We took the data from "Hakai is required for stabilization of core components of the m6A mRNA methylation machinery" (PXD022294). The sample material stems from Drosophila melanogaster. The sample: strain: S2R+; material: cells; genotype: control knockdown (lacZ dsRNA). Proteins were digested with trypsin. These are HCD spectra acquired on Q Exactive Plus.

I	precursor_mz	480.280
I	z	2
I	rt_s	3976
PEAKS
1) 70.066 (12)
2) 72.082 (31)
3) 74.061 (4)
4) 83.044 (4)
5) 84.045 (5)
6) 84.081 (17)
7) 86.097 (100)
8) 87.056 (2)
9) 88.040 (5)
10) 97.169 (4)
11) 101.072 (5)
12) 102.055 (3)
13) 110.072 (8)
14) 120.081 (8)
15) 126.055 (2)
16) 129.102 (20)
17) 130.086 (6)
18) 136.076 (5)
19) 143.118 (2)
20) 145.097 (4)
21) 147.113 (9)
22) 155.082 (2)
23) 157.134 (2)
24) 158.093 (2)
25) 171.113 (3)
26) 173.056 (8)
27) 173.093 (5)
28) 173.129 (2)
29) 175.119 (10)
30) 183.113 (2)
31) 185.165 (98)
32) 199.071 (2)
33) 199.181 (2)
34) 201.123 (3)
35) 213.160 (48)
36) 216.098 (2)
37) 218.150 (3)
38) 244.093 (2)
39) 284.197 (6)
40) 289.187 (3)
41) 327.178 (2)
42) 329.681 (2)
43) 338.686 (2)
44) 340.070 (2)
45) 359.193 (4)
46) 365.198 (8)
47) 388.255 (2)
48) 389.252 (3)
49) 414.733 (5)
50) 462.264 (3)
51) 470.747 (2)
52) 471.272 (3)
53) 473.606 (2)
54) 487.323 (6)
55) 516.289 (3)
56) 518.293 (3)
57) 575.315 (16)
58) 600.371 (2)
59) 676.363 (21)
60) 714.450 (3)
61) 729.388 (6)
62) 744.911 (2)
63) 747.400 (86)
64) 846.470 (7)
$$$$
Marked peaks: {"y1 +R": 175.119, "y3 +IT": 389.252, "y4 +E": 518.293, "y5 +G": 575.315, "y6 +T": 676.363, "y6 2+": 338.686, "y7 +A": 747.400, "y8 +V": 846.470, "b2 +LV": 213.160, "b3 +A": 284.197, "y1-NH3": 158.093, "y6-H2O 2+": 329.681, "y7-H2O": 729.388, "y7-H2O 2+": 365.198, "y8-H2O 2+": 414.733, "a2": 185.165, "precursor-H2O 2+": 471.272, "int(VA-CO)": 143.118, "int(AT-CO)": 145.097, "int(AT-H2O)": 155.082, "int(VA)": 171.113, "int(AT)": 173.093, "immonium V": 72.082, "immonium T": 74.061, "immonium E-H2O": 84.045, "immonium L/I": 86.097, "immonium E": 102.055}
Best hit: LVATGEITR (confidence 0.99)
Modified residues: none
Elemental formula: C41H74N12O14
Theoretical neutral mass: 958.5447 Da
Backbone bonds with an ion: 7 of 8
From protein: Nucleosome-remodeling factor subunit NURF301 (E(bx), Q9W0T1)
Neutral mass: 958.545 Da